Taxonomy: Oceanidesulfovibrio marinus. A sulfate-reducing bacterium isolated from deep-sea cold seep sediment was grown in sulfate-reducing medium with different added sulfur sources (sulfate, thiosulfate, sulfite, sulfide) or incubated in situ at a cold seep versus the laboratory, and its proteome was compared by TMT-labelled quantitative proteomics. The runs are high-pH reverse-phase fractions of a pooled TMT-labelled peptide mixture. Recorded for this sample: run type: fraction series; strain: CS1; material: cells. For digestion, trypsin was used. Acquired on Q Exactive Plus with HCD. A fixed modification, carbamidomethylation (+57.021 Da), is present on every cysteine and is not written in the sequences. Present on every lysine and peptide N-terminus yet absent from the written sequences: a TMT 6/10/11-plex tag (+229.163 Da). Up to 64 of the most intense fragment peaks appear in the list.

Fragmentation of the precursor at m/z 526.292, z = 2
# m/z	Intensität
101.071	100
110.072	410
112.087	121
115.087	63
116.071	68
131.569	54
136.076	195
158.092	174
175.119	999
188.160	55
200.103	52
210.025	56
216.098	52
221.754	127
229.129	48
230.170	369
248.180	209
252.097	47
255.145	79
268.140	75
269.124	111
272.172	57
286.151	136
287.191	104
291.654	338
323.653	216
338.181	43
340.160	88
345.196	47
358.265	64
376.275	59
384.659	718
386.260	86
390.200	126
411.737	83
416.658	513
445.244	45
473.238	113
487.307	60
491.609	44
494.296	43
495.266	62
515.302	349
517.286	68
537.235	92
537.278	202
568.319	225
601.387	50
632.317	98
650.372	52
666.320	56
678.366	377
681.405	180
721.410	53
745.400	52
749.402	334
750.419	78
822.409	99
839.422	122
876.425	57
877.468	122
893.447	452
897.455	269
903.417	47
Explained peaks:
m/z 175.12: y1
m/z 537.28: y4
m/z 666.32: y5
m/z 287.19: b1
m/z 386.26: b2
m/z 515.30: b3
m/z 678.37: b4
m/z 749.40: b5
m/z 877.47: b6
m/z 158.09: y1-17
m/z 286.15: y2-17
m/z 358.27: a2
m/z 487.31: a3
m/z 650.37: a4
m/z 721.41: a5
m/z 517.29: precursor-18^2
m/z 101.07: imm. Q
m/z 112.09: imm. R-17
m/z 136.08: imm. Y
m/z 230.17: cleaved tag
Likeliest peptide: GVEYAQR (confidence 0.99)
Formula: C43[13C]4H75N12[15N]O14
Intensity explained: 40%
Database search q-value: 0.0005
Observed mass: 1050.569 Da